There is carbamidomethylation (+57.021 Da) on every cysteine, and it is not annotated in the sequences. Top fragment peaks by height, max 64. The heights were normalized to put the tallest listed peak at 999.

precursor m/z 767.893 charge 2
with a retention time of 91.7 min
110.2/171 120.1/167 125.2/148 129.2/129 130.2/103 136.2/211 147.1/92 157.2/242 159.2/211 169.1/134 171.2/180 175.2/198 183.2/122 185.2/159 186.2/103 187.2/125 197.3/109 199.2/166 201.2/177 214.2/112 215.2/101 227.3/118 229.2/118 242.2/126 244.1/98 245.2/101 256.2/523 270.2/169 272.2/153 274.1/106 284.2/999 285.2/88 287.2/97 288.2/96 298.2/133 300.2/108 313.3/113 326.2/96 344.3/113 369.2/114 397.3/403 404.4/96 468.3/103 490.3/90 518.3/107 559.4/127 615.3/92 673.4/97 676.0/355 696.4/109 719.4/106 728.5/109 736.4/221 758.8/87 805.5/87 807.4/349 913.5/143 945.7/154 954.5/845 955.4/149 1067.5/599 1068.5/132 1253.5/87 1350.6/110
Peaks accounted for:
175.2 → y1 +R
518.3 → y4 +TQN
736.4 → y5 +W[+31.9898]
807.4 → y6 +A
404.4 → y6²⁺
954.5 → y7 +F
1067.5 → y8 +I
1253.5 → y9 +W
1350.6 → y10 +P
676.0 → y10²⁺
185.2 → b2 +AI
468.3 → b4 +PW
728.5 → b6 +IF
272.2 → y2-NH3
157.2 → a2
758.8 → precursor-H2O²⁺
120.1 → immonium F
159.2 → immonium W
955.4 → y7 13C
1068.5 → y8 13C
Likeliest peptide: AIPWIFAW[+31.9898]TQNR
Confidence in the match: 0.90
Competing matches: none
Molecular formula: C73H103N19O18
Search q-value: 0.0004

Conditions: The sample was taken from Salmonella phage SPN3US. Recorded for this sample: material: cells; medium: M9CA medium with glucose. The digesting enzyme was trypsin. The data come from Orbitrap Fusion Lumos. Fragment masses are of low resolution, good to about 0.5 m/z.